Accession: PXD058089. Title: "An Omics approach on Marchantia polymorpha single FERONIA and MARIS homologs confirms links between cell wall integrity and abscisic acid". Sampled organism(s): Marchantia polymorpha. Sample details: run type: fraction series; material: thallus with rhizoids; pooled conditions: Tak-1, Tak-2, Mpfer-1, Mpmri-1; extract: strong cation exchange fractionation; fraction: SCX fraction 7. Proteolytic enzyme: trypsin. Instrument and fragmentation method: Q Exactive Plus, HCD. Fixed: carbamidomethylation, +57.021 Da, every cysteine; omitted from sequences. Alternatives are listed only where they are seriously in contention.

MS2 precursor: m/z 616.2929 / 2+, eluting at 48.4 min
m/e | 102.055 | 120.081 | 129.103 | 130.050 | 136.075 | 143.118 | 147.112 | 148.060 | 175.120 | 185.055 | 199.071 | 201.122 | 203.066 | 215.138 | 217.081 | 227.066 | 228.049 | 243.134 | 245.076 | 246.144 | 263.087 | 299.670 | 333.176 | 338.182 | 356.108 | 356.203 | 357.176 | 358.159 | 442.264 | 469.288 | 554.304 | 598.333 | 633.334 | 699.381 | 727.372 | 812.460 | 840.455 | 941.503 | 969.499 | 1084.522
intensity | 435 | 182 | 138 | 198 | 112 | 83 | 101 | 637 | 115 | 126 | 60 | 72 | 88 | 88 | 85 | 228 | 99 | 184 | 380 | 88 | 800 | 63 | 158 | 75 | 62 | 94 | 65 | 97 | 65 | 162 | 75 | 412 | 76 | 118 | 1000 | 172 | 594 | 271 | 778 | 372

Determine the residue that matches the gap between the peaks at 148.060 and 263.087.
That is a gap of 115.027, so it matches aspartate (D) (residue mass 115.027).

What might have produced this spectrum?
RAQLEELEDE
Conf.: 0.99

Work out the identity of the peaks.
727.37 is b6, 263.09 is y2, 969.50 is b8, 148.06 is y1, 840.46 is b7, 102.06 is E immonium, 598.33 is b5, 245.08 is y2-H2O, 1084.52 is b9, 941.50 is a8, 130.05 is y1-H2O, 243.13 is internal LE, 812.46 is a7, 469.29 is b4, 699.38 is a6, 358.16 is internal LED, 356.20 is b3, 215.14 is internal LE-CO, 299.67 is b5++

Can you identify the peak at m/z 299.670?
The ion b5++ accounts for m/z 299.670: the first 5 residues (RAQLE), charge 2+.

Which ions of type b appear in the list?
b3, b4, b5, b6, b7, b8 and b9.

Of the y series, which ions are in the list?
y1 and y2.